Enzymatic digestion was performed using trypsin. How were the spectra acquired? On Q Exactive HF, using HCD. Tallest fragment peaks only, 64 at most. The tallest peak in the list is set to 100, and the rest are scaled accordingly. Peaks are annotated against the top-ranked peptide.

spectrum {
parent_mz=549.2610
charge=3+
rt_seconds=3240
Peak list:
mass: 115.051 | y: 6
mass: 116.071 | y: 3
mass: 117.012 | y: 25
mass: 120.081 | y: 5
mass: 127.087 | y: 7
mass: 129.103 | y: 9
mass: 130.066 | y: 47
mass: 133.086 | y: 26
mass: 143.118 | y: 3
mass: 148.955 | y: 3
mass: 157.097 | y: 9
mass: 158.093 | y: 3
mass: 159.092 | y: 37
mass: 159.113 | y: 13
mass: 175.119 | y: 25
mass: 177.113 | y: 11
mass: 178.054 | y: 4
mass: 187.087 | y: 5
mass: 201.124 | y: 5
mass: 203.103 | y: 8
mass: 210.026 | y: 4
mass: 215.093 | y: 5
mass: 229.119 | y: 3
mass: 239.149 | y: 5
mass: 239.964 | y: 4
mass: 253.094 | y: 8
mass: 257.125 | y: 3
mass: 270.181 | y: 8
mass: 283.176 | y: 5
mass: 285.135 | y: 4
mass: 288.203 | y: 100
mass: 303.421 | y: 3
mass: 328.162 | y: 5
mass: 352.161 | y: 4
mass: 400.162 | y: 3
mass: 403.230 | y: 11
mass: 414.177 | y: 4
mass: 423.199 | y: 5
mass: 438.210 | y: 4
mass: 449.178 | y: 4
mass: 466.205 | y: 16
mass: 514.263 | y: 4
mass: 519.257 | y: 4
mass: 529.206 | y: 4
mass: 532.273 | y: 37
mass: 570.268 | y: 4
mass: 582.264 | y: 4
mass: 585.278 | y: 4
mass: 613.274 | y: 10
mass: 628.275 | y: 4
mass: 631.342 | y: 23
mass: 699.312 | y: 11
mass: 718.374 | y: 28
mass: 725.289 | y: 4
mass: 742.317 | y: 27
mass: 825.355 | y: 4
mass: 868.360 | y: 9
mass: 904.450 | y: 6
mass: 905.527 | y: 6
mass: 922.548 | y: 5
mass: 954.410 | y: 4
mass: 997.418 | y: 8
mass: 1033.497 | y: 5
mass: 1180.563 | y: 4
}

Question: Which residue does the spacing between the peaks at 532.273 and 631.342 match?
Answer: Subtraction gives 99.069, which matches the residue mass of valine (V) (99.068).

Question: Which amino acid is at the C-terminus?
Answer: Arginine (R).

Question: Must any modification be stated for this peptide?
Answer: Yes; carbamylation on the N-terminus.

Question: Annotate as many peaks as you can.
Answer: b1 (115.051) | F immonium (120.081) | y1-NH3 (158.093) | W immonium (159.092) | y1 (175.119) | internal VE-CO (201.124) | internal VE (229.119) | internal DH (253.094) | internal HF (285.135) | y2 (288.203) | internal VDH (352.161) | internal DHF (400.162) | y3 (403.230) | internal HFE (414.177) | a4 (438.210) | b4 (466.205) | y4-H2O (514.263) | internal DHFE (529.206) | y4 (532.273) | a5 (585.278) | b5 (613.274) | y5 (631.342) | y6 (718.374) | b6 (742.317) | y7 (904.450) | b8-H2O (997.418) | y8 (1033.497) | y9 (1180.563)

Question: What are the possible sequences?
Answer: [+43.0058]-AVDHFEWSVEDIR (85%)